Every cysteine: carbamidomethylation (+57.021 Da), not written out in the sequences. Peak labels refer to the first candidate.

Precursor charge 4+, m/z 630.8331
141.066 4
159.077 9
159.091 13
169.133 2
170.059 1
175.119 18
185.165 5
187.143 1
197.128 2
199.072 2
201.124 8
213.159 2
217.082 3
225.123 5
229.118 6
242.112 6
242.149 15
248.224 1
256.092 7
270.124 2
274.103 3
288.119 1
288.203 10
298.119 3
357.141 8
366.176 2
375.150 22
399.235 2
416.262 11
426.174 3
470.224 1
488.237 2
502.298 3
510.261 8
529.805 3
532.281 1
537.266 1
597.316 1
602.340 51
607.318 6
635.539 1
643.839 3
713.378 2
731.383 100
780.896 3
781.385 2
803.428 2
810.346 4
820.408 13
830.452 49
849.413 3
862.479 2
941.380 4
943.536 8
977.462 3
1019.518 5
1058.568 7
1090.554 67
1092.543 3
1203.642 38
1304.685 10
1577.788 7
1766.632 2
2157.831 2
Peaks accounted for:
ion	m/z
y1	175.119
y2	288.203
y3	416.262
y4	602.340
y5	731.383
y6	830.452
y7	943.536
y8	1058.568
b2	242.149
b5	607.318
b9	1019.518
b9++	510.261
b10	1090.554
b11	1203.642
b12	1304.685
b15	1577.788
y3-NH3	399.235
y5-H2O	713.378
b2-NH3	225.123
b10-NH3++	537.266
b12-H2O++	643.839
internal-TG-H2O	141.066
internal-TG	159.077
internal-PV-CO	169.133
internal-LV-CO	185.165
internal-PV	197.128
internal-SE-H2O	199.072
internal-VE-CO	201.124
internal-LV	213.159
internal-SE	217.082
internal-VE	229.118
internal-GTD-H2O	256.092
internal-GTD	274.103
internal-SEA	288.119
internal-VEH	366.176
internal-TGTD	375.150
Imm-W	159.091
Candidate sequences: {"LQVEHPVSEAITGTDLVEWQLR": "99%"}
Modifications: none; Theoretical neutral mass: 2519.3020 Da; Precursor mass error: +0.5 ppm; Bonds covered: 14 of 21; Precursor neutral mass: 2519.303 Da

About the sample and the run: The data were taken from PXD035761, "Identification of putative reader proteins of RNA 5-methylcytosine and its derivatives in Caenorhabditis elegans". The biological material was derived from Caenorhabditis elegans. Recorded for this sample: material: whole worm lysate, RNA bait pulldown; time: gravid adult; medium: NGM plates with E. coli HB101. Peptides were produced with trypsin as the protease. For these measurements the instrument was Q Exactive. Where isotope peaks gave a fragment's charge, it was converted to its singly charged m/z.